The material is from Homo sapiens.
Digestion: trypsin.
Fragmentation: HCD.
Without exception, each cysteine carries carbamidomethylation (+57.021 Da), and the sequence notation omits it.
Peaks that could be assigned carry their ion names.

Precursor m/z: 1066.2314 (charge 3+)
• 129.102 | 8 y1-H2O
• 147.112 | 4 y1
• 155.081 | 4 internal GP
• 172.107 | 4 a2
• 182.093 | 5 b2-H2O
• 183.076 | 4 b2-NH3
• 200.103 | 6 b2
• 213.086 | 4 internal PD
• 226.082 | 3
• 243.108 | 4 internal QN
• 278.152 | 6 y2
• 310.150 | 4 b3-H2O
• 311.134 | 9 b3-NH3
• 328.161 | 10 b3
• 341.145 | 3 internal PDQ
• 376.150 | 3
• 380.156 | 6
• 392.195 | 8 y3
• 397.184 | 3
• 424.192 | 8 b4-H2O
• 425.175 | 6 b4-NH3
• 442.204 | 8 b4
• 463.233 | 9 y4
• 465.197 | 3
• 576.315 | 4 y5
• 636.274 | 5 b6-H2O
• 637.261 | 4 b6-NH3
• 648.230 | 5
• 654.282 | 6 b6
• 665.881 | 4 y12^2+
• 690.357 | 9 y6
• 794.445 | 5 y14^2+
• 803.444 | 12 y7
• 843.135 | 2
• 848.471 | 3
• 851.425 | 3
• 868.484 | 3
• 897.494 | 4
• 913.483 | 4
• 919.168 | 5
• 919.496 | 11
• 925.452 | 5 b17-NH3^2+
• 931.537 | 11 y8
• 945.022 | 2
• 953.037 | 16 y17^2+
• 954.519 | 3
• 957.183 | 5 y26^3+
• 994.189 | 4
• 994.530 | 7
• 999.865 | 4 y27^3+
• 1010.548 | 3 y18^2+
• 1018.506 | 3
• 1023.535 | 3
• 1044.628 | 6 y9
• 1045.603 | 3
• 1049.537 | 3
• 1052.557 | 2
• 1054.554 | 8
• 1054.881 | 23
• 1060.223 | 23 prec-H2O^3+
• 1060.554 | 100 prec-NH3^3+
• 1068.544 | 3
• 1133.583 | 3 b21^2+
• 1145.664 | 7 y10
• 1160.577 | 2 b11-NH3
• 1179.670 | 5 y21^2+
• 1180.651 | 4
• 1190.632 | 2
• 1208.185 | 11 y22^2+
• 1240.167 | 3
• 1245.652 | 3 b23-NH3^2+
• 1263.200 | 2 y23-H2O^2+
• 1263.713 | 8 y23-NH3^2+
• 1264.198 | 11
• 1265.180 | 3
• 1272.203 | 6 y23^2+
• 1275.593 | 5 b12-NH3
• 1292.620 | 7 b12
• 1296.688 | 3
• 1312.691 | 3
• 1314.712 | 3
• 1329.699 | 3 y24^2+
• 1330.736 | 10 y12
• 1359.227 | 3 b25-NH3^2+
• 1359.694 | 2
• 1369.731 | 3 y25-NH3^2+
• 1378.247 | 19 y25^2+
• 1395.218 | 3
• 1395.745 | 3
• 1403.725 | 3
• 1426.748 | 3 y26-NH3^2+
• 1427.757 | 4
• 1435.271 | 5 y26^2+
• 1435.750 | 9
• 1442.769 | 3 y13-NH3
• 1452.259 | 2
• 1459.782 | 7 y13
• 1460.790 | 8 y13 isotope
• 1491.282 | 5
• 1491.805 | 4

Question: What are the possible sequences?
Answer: QAQNPDQGPKLDLGFKEGQTIKLNIANMK
Certainty: confident, 99%